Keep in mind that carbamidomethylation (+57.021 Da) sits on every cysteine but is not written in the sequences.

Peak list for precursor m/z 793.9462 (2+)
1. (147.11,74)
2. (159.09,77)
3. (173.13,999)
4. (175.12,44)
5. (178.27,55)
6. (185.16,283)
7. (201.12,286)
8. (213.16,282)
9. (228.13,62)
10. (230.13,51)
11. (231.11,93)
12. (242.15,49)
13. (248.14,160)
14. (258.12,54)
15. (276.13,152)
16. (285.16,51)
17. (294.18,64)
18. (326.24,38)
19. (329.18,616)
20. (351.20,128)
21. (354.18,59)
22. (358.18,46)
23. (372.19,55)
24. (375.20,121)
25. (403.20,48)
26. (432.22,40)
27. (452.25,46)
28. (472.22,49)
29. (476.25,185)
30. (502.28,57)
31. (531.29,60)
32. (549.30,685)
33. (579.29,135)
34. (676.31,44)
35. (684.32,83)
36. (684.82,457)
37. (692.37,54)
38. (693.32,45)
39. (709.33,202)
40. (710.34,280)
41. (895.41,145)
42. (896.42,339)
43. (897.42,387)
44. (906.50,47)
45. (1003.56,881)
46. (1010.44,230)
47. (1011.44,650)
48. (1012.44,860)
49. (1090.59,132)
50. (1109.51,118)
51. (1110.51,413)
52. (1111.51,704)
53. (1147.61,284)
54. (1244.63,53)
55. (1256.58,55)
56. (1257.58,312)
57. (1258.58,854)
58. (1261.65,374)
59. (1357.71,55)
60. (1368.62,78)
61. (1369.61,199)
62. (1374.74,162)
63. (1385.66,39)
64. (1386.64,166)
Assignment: LVINGSPITIFQER - 99%
Mods: none
Calculated mass: 1585.8828 Da
Precursor error: -3.1 ppm
Bonds covered: 10 of 13
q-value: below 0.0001
Assigned peaks: y1 175.12, y3 432.22, y4 579.29, y5 692.37, y7 906.50, y8 1003.56, y8²⁺ 502.28, y9 1090.59, y10 1147.61, y11 1261.65, y12 1374.74, b2 213.16, b3 326.24, y11-NH3 1244.63, y12-NH3 1357.71, a2 185.16, int ING 285.16, int INGS 372.19
Another precursor seems to contribute: SIQFVDWCPTGFK, 2+, precursor 792.88. Ions: y1 147.11, b2 201.12, y2 294.18, b3 329.18, y3 351.20, y4 452.25, b4 476.25, y5 549.30, y6 709.33, y7 895.41, y8 1010.44, y9 1109.51, y10 1256.58

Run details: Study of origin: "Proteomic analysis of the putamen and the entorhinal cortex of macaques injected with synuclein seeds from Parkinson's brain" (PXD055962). Recorded for this sample: organism: Papio (baboon). Digestion of the proteins employed trypsin. Spectra were acquired by HCD fragmentation; the instrument was Orbitrap Fusion Lumos.